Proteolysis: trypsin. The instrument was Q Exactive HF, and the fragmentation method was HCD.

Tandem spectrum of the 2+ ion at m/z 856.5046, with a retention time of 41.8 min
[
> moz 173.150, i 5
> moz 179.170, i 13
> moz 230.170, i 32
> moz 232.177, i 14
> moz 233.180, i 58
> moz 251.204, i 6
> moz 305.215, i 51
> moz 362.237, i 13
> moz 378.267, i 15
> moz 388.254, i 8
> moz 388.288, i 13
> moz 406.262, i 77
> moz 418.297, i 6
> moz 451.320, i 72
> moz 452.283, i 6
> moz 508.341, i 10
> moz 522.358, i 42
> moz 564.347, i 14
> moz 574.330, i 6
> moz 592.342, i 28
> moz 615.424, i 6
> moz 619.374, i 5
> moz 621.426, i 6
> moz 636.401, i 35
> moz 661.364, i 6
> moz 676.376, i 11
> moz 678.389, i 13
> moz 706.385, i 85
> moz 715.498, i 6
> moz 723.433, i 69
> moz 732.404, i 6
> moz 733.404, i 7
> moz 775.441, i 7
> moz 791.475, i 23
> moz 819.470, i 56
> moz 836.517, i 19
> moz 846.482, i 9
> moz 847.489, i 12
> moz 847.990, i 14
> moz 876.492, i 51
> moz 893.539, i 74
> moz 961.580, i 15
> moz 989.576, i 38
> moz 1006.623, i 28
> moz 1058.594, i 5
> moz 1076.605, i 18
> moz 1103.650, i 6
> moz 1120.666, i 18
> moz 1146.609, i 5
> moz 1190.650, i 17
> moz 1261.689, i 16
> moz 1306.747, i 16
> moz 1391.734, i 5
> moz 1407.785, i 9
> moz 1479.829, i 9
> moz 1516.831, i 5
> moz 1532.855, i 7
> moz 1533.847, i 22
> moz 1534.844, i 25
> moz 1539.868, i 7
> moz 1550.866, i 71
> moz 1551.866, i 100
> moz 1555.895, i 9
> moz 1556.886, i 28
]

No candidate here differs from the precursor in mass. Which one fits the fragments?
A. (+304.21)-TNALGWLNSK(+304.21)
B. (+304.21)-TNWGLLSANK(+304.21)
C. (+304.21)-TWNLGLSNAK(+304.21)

Best fit: C
For the b and y ions, the match counts are 4 for A, 12 for B and 18 for C.

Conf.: 0.99
Peak assignments: {"451.320": "y1 +K(+304.21)", "522.358": "y2 +A", "636.401": "y3 +N", "723.433": "y4 +S", "836.517": "y5 +L", "893.539": "y6 +G", "1006.623": "y7 +L", "1120.666": "y8 +N", "1306.747": "y9 +W", "406.262": "b1 +(+304.21)-T", "592.342": "b2 +W", "706.385": "b3 +N", "819.470": "b4 +L", "876.492": "b5 +G", "989.576": "b6 +L", "1076.605": "b7 +S", "1190.650": "b8 +N", "1261.689": "b9 +A", "619.374": "y3-NH3", "574.330": "b2-H2O", "1058.594": "b7-H2O", "378.267": "a1", "564.347": "a2", "678.389": "a3", "791.475": "a4", "961.580": "a6", "847.990": "precursor-NH3++", "305.215": "whole tag"}